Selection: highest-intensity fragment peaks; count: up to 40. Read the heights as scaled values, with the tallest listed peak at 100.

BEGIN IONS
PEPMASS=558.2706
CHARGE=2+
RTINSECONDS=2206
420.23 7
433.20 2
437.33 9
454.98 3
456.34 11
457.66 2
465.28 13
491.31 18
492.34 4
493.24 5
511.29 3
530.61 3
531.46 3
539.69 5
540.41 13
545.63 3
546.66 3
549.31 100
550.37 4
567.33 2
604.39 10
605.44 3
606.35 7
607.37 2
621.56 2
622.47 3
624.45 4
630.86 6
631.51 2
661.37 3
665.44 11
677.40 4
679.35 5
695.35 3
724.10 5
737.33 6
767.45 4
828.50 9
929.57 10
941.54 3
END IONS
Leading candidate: GETYDIYVR (confident)
Modifications: none
Share of listed intensity explained: 56%
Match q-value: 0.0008
Observed mass: 1114.527 Da
Order not shown by the fragments: G1-E2, D5-I6, Y7-V8
Ions assigned: parent-H2O++ at 549.31; y7++ at 465.28; y7-H2O++ at 456.34; y5+ at 665.44; y7+ at 929.57; y6+ at 828.50; y3+ at 437.33; b6+ at 679.35; b6-H2O+ at 661.37; b8+ at 941.54; b4-H2O+ at 433.20

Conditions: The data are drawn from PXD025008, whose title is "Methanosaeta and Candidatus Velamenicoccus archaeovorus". Experimental condition: run type: fraction series; organism: Methanosaeta and Candidatus Velamenicoccus archaeovorus (enrichment culture); material: cells; medium: methanogenic medium with limonene as carbon source; extract: 10 000 S pellet (10kS cells); fraction: gel slice 02. The sample was digested using trypsin. Tandem mass spectra were obtained on LTQ Orbitrap Velos by means of CID fragmentation. Fragments were measured at unit resolution, so match them within 0.5 m/z.